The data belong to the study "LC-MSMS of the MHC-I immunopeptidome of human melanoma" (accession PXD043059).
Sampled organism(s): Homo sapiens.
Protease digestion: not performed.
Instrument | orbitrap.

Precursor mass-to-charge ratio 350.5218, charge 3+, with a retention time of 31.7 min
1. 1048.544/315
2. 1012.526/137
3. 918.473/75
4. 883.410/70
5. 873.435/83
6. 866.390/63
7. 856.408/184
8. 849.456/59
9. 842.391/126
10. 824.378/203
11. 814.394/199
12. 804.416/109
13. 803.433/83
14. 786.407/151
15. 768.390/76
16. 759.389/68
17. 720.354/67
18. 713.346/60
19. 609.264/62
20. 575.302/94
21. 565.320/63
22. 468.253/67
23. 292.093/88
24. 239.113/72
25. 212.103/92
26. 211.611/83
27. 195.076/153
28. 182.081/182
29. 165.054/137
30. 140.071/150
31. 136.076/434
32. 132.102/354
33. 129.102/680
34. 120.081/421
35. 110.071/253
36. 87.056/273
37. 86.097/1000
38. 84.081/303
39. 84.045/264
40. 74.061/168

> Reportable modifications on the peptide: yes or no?
None to report.

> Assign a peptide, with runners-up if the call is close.
NPNHRTPTL
ID confidence: 98%

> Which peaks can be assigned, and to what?
- y1, 132.102
- y8++, 468.253
- b2, 212.103
- b6, 720.354
- y8-NH3, 918.473
- b2-NH3, 195.076
- a1, 87.056
- immonium T, 74.061
- immonium L/I, 86.097
- immonium H, 110.071

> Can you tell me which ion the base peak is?
Ion: immonium L/I. m/z: 86.097. Corresponds to the immonium ion of leucine or isoleucine.

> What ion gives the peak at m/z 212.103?
m/z 212.103 corresponds to b2, i.e. the first 2 residues (NP), charge 1+.

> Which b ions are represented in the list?
b2 and b6.